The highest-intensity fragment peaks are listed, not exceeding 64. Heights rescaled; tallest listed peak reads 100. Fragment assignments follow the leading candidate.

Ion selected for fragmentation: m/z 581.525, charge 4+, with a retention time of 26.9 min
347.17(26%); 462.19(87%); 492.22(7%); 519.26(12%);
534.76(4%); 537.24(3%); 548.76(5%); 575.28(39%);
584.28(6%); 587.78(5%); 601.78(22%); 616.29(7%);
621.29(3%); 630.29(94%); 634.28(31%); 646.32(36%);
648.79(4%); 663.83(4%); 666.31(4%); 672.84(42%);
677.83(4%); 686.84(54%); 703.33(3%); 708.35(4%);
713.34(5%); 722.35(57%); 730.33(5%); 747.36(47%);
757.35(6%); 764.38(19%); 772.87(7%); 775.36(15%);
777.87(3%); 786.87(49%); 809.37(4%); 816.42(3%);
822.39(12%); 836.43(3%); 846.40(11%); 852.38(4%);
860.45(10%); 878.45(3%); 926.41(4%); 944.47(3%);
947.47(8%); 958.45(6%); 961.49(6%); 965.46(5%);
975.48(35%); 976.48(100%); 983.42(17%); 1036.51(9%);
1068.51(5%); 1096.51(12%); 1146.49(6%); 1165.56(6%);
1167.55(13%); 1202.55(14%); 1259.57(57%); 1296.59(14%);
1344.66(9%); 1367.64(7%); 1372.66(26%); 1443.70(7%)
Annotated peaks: 462.19 = y4, 747.36 = b6-NH3, 575.28 = y5, 646.32 = y6, 347.17 = y3, 601.78 = y11++, 764.38 = b6, 775.36 = y7, 1202.55 = y11, 1096.51 = y19-H2O++, 846.40 = y8, 757.35 = y7-H2O, 958.45 = y17++, 730.33 = b12-H2O++, 666.31 = y12++, 537.24 = b4
Putative peptide: LYMEARPMEE[+57.0215]GLAEAIDDGR (tentative, 55%) or LYMEARPME[+57.0215]EGLAEAIDDGR (speculative, 10%) or LYMEARPM[+57.0215]EEGLAEAIDDGR (speculative, 5%)

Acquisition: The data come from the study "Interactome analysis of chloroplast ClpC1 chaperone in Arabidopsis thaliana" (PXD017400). The specimen is from Arabidopsis thaliana. Strep-Tactin XT affinity purification, SDS-PAGE, 6 gel slices per lane, in-gel trypsin digestion, nanoLC C18 100 min gradient, Q Exactive data-dependent MS/MS. The sample: material: rosette leaf, StrepTactin affinity eluate. Proteolysis was carried out with trypsin. For these measurements the instrument was Q Exactive.